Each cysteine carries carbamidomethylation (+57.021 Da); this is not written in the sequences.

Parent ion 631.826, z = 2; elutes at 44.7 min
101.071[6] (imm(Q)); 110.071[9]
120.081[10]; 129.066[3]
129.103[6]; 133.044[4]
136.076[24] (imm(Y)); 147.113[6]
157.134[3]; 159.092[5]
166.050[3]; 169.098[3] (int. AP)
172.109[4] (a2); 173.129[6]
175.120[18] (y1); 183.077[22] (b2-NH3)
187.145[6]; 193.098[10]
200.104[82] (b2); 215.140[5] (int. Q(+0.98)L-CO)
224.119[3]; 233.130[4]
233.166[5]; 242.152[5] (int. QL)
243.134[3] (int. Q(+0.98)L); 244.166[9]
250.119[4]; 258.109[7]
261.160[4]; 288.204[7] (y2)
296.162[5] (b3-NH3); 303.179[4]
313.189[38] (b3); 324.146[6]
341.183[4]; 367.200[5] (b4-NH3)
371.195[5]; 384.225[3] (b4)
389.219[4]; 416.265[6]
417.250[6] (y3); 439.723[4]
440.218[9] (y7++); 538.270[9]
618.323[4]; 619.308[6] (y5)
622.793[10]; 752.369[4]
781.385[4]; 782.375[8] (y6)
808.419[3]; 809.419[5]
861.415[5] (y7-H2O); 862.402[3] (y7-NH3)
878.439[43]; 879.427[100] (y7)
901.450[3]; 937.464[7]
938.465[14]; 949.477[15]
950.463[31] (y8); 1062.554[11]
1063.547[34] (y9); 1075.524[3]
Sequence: AQLAPYSDQ(+0.98)LR
Confidence: moderate

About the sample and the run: The sample analysed here came from Zalophus californianus. Sample details: material: plasma, undepleted. The proteins had been digested by trypsin. Recorded on Orbitrap Fusion Lumos.